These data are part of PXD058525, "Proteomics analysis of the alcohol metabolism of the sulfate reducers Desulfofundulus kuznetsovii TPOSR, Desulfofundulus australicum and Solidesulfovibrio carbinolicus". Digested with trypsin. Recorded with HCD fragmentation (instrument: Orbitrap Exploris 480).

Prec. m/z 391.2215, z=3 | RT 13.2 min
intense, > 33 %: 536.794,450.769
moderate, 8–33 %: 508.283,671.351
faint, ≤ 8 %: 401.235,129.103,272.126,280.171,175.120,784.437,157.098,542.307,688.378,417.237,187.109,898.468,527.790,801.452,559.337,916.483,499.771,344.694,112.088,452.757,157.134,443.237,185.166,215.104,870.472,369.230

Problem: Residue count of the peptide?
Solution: It contains 10 residues.

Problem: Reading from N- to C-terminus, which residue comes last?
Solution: Arginine [R].

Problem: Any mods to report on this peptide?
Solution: No, nothing to report.

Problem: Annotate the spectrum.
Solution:
175.120	y1
559.337	y4
280.171	y4++
688.378	y5
344.694	y5++
401.235	y6++
450.769	y7++
508.283	y8++
536.794	y9++
157.098	b2
272.126	b3
443.237	y3-NH3
542.307	y4-NH3
671.351	y5-NH3
784.437	y6-NH3
499.771	y8-NH3++
527.790	y9-H2O++
129.103	a2
187.109	internal-DV-CO
215.104	internal-DV
112.088	imm. R-NH3

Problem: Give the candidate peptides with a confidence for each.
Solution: VGDVIEVRER, probability 99%

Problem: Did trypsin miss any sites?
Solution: Yes, 1; the enzyme did not cut after R8.

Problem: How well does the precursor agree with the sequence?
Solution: The computed m/z is 391.2192; the error is therefore +6.0 ppm.